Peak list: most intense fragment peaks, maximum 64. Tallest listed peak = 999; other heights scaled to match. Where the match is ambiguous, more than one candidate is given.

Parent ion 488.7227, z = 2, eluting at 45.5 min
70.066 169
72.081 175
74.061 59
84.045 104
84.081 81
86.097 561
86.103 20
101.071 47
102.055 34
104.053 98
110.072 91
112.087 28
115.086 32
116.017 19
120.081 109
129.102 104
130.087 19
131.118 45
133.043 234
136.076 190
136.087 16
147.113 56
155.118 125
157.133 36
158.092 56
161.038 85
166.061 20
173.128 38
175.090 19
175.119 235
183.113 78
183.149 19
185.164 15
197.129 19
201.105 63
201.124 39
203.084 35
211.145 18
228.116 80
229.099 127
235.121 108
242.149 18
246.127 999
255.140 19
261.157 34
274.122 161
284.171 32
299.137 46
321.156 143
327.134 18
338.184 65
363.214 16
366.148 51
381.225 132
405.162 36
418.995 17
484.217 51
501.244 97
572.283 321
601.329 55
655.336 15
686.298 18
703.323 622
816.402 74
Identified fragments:
175.119,y1 +R
338.184,y2 +Y
501.244,y3 +Y
572.283,y4 +A
703.323,y5 +M
816.402,y6 +L
274.122,b2 +C(cam)L
405.162,b3 +M
158.092,y1-NH3
321.156,y2-NH3
484.217,y3-NH3
686.298,y5-NH3
133.043,a1
246.127,a2
175.090,internal MA-CO
203.084,internal MA
299.137,internal YY-CO
327.134,internal YY
366.148,internal MAY
86.097,imm. L/I
104.053,imm. M
112.087,imm. R-NH3
136.076,imm. Y
Assignment: C(cam)LMAYYR
Est. probability: 99%
Modified residues: carbamidomethylation on C1
Chemical formula: C43H65N11O11S2
Error: +0.2 ppm
Share of listed intensity explained: 64%
Backbone bonds with an ion: 6 of 6
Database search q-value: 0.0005
Protein's organism: Dreissena polymorpha
Neutral mass: 975.431 Da

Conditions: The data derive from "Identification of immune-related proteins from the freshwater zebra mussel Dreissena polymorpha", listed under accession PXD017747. Taxon: Dreissena polymorpha. Protein cleavage by trypsin. Instrument = Q Exactive HF.